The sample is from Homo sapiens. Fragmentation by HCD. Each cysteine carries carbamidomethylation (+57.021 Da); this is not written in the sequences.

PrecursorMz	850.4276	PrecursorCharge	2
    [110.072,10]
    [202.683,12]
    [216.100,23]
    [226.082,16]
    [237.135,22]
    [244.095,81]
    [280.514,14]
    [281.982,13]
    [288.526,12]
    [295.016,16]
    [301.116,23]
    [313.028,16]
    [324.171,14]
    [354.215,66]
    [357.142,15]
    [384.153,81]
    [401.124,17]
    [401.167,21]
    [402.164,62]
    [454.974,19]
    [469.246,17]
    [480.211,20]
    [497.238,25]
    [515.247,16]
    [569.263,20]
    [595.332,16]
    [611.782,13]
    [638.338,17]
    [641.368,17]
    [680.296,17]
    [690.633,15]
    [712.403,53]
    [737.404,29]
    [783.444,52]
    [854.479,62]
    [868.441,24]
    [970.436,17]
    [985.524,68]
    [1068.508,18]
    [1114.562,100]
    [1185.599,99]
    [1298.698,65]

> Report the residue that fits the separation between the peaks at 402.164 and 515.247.
It works out to 113.083, which fits leucine or isoleucine (L/I) (residue mass 113.084).

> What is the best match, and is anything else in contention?
NEGTLAEMAAATSVHVV 99%

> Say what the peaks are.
[(110.072, "imm(H)"), (216.100, "a(2)"), (226.082, "b(2)-H2O"), (237.135, "VH internal"), (244.095, "b(2)"), (301.116, "b(3)"), (324.171, "SVH internal"), (354.215, "y(3)"), (384.153, "b(4)-H2O"), (402.164, "b(4)"), (497.238, "b(5)-H2O"), (515.247, "b(5)"), (569.263, "b(6)-NH3"), (641.368, "y(6)"), (712.403, "y(7)"), (783.444, "y(8)"), (854.479, "y(9)"), (970.436, "b(10)-H2O"), (985.524, "y(10)"), (1114.562, "y(11)"), (1185.599, "y(12)")]

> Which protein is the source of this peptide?
Rho GTPase-activating protein 17 (ARHGAP17, Q68EM7), residues 412 to 428.

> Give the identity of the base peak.
Assignment for m/z 1114.562: y(11), i.e. the last 11 residues (EMAAATSVHVV), charge 1+.

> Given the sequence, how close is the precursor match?
theoretical_mz=850.4196; error=+9.4 ppm.

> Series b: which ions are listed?
b2, b3, b4 and b5.